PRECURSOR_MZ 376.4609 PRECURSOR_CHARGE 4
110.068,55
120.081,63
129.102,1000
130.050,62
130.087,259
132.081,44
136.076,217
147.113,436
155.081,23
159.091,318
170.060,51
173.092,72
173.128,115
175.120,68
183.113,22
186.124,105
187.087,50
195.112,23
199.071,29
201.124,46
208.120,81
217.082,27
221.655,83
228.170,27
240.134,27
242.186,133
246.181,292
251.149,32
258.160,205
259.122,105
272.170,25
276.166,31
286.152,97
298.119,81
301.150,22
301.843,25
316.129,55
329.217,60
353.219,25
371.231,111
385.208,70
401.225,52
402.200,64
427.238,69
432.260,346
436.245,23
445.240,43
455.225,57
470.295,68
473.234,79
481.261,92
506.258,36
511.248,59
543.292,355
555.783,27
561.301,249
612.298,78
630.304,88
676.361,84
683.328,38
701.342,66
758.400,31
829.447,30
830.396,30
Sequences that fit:
1. LKEVGKDTAEWVK (prob. 99%)
Calculated monoisotopic mass: 1501.8140 Da | Bonds covered: 8 of 12 | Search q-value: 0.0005 | Protein: ABM domain-containing protein (SMACR_08212, A0A8S8ZF44) | Location: 19-31 | Order not fixed by the main ion series: L1-K2, G5-T8
Fragment ions:
ion	m/z
y(1)-H2O	129.102
y(1)-NH3	130.087
y(1)	147.113
internal-TA-H2O	155.081
imm. W	159.091
internal-TA	173.092
internal-GK	186.124
internal-DT-H2O	199.071
y(3)-NH3++	208.120
internal-DT	217.082
y(2)-H2O	228.170
b(2)	242.186
y(2)	246.181
internal-WV-CO	258.160
internal-WV	286.152
internal-EW-H2O	298.119
internal-GKD	301.150
internal-EW	316.129
b(3)-H2O	353.219
b(3)	371.231
internal-GKDT	402.200
b(8)-H2O++	427.238
y(3)	432.260
b(8)++	436.245
b(4)	470.295
y(4)-H2O	543.292
y(4)	561.301
y(7)-H2O	830.396

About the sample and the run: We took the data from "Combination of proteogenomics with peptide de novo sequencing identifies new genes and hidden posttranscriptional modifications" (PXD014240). Material from Sordaria macrospora was analysed. The sample: strain: R19027 (wild type); genotype: wild type; genome: PRJNA391581; material: mycelium; time: 7 days; medium: BMM liquid medium; method: trypsin digestion, pH 8. Proteolytic enzyme: trypsin.